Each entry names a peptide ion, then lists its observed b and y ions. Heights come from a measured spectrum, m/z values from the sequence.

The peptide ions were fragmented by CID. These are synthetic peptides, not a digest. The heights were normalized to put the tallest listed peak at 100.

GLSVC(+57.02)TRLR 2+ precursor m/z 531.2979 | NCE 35
mz:171.1128 int:19 b2
mz:175.1190 int:42 y1
mz:258.1448 int:32 b3
mz:273.1795 int:5 y4++
mz:288.2030 int:30 y2
mz:353.1949 int:11 y5++
mz:357.2133 int:7 b4
mz:387.7000 int:3 b7++
mz:402.7291 int:32 y6++
mz:444.2420 int:11 b8++
mz:444.3041 int:11 y3
mz:446.2451 int:100 y7++
mz:502.7871 int:27 y8++
mz:517.2439 int:9 b5
mz:545.3518 int:17 y4
mz:618.2916 int:3 b6
mz:705.3824 int:36 y5
mz:774.3927 int:58 b7
mz:804.4509 int:7 y6
mz:887.4767 int:67 b8
mz:891.4829 int:13 y7
mz:1004.5670 int:1 y8

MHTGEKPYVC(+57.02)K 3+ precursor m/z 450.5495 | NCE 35
mz:136.0755 int:1 Y immonium
mz:147.1128 int:1 y1
mz:154.0754 int:1 y2++
mz:269.1067 int:51 b2
mz:307.1435 int:3 y2
mz:333.6676 int:55 y5++
mz:342.6603 int:1 b6++
mz:370.1544 int:6 b3
mz:391.1867 int:2 b7++
mz:397.7151 int:4 y6++
mz:427.1758 int:2 b4
mz:462.2364 int:1 y7++
mz:472.7184 int:1 b8++
mz:490.7471 int:28 y8++
mz:522.2526 int:2 b9++
mz:541.2710 int:100 y9++
mz:556.2184 int:9 b5
mz:569.2752 int:6 y4
mz:602.2679 int:12 b10++
mz:609.8004 int:36 y10++
mz:666.3279 int:32 y5
mz:684.3134 int:7 b6
mz:781.3661 int:1 b7
mz:794.4229 int:1 y6
mz:923.4655 int:1 y7
mz:944.4294 int:1 b8
mz:980.4870 int:1 y8
mz:1043.4979 int:1 b9
mz:1081.5347 int:1 y9

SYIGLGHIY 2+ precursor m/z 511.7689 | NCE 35
mz:182.0812 int:12 y1
mz:245.1264 int:1 y4++
mz:251.1026 int:61 b2
mz:295.1652 int:3 y2
mz:330.1792 int:2 y6++
mz:364.1867 int:35 b3
mz:386.7213 int:28 y7++
mz:421.2082 int:18 b4
mz:421.2320 int:18 b8++
mz:432.2242 int:5 y3
mz:468.2529 int:2 y8++
mz:489.2456 int:53 y4
mz:534.2922 int:20 b5
mz:591.3137 int:2 b6
mz:602.3297 int:13 y5
mz:659.3511 int:100 y6
mz:728.3726 int:5 b7
mz:772.4352 int:87 y7
mz:841.4567 int:27 b8
mz:935.4985 int:1 y8

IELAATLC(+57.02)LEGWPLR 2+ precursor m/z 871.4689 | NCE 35
mz:243.1339 int:1 b2
mz:288.2030 int:1 y2
mz:356.2180 int:4 b3
mz:385.2558 int:100 y3
mz:427.2551 int:3 b4
mz:498.2922 int:7 b5
mz:515.7606 int:1 y8++
mz:571.3351 int:41 y4
mz:572.3026 int:8 y9++
mz:599.3399 int:7 b6
mz:628.3566 int:61 y5
mz:658.3450 int:3 y11++
mz:712.4240 int:16 b7
mz:750.4056 int:13 y13++
mz:757.3992 int:48 y6
mz:814.9269 int:19 y14++
mz:985.5387 int:14 b9
mz:1030.5139 int:54 y8
mz:1114.5813 int:26 b10
mz:1143.5979 int:29 y9
mz:1171.6028 int:23 b11
mz:1244.6456 int:34 y10
mz:1315.6827 int:19 y11
mz:1357.6820 int:80 b12
mz:1386.7198 int:6 y12
mz:1454.7349 int:4 b13
mz:1499.8040 int:3 y13
mz:1567.8188 int:16 b14

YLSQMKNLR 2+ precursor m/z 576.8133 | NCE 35
mz:175.1190 int:4 y1
mz:277.1547 int:14 b2
mz:288.2030 int:6 y2
mz:331.1943 int:5 y5++
mz:364.1867 int:6 b3
mz:376.1940 int:2 b6++
mz:395.2236 int:3 y6++
mz:402.2459 int:20 y3
mz:433.2155 int:2 b7++
mz:438.7396 int:100 y7++
mz:492.2453 int:6 b4
mz:495.2817 int:28 y8++
mz:530.3409 int:27 y4
mz:623.2858 int:7 b5
mz:661.3814 int:30 y5
mz:751.3807 int:3 b6
mz:789.4399 int:19 y6
mz:865.4236 int:2 b7
mz:876.4720 int:66 y7
mz:978.5077 int:4 b8
mz:989.5561 int:2 y8

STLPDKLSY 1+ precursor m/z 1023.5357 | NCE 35
mz:302.1711 int:1 b3
mz:382.1973 int:1 y3
mz:399.2238 int:1 b4
mz:510.2922 int:11 y4
mz:514.2507 int:1 b5
mz:625.3192 int:2 y5
mz:642.3457 int:10 b6
mz:722.3719 int:97 y6
mz:755.4298 int:100 b7
mz:835.4560 int:20 y7
mz:842.4618 int:51 b8
mz:936.5037 int:1 y8